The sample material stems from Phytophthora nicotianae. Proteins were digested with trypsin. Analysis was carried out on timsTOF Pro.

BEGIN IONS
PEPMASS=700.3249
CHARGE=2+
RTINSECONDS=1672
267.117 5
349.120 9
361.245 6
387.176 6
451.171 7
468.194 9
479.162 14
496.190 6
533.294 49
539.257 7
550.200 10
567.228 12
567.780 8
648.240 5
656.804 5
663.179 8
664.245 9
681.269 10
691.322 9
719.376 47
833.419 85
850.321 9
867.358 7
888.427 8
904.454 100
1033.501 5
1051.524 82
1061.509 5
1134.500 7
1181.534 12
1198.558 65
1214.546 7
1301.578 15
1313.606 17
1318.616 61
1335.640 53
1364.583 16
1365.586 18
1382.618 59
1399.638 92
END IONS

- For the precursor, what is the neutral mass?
  Result 1398.635 Da; calc: (m/z − 1.00728) × 2.

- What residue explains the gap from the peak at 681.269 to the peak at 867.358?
  The spacing of 186.089 matches tryptophan (W), whose residue mass is 186.079.

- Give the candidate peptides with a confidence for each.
  SNM(ox)FANWGDITK
Confidence: 0.99

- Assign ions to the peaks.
  y3 361.245; y5 533.294; y6 719.376; y7 833.419; y8 904.454; y9 1051.524; y10 1198.558; y11^2+ 656.804; b3 349.120; b4 496.190; b5 567.228; b6 681.269; b7 867.358; y9-H2O 1033.501; y10-NH3 1181.534; b4-NH3 479.162; b5-NH3 550.200; b6-NH3 664.245; b7-NH3 850.321; a4 468.194; p-H2O^2+ 691.322; p 1399.638